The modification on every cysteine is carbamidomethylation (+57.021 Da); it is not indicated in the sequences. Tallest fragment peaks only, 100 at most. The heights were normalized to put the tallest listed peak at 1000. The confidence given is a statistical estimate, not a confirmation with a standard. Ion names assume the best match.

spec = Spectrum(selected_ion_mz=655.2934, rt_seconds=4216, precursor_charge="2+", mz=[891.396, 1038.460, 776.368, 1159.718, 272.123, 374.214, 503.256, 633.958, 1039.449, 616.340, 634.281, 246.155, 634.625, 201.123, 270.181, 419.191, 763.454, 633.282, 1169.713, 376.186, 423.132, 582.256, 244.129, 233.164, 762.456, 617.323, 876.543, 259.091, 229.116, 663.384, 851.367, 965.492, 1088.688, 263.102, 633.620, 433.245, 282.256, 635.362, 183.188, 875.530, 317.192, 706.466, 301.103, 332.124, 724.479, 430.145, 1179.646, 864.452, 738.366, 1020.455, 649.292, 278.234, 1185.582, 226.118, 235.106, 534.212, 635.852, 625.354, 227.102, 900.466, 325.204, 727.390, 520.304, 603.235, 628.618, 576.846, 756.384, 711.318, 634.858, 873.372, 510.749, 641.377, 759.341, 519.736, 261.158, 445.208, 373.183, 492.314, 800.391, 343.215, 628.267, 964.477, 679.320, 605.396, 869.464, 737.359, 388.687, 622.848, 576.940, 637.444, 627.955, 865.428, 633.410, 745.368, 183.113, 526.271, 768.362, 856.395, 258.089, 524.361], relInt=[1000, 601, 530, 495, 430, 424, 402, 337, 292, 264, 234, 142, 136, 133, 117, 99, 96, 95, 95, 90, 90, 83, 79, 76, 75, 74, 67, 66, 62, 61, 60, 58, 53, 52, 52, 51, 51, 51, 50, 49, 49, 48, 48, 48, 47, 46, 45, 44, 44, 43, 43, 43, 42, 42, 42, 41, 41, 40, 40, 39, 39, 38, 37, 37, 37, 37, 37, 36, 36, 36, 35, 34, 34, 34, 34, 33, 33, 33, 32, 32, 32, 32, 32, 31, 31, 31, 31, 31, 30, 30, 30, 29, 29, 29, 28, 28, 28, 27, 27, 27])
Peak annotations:
233.164  int(IF-CO)
235.106  int(FD-CO)
244.129  a2
246.155  y2
261.158  int(IF)
263.102  int(FD)
272.123  b2
317.192  y3
374.214  y4
376.186  int(IFD)
388.687  y7^2
419.191  b3
423.132  int(FDC)
503.256  y5
519.736  y9^2
534.212  b4
616.340  y6
759.341  y7-NH3
776.368  y7
891.396  y8
1020.455  y9-H2O
1038.460  y9
Putative peptide: [+43.0058]-DIFDCLEGAAR, 0.99
Modifications: carbamylation on the N-terminus; Elemental formula: C54H84N16O20S; Explained intensity: 49%; Protein match: U5 small nuclear ribonucleoprotein TSSC4 (TSSC4, Q9Y5U2); Location: 95-105; Organism: Homo sapiens; Measured neutral mass: 1308.572 Da; Residues whose order the peaks leave open: D1-I2, A10-R11

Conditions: This one is from Homo sapiens. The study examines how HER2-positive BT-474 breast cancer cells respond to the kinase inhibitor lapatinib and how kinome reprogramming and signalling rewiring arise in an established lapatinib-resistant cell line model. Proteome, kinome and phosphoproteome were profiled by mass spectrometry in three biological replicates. Conditions of this sample: strain: BT-474; material: cultured breast cancer cells; extract: full proteome, hydrophilic strong anion exchange fractionation; fraction: 16. Proteins were cut into peptides with trypsin. How were the ions fragmented? By HCD.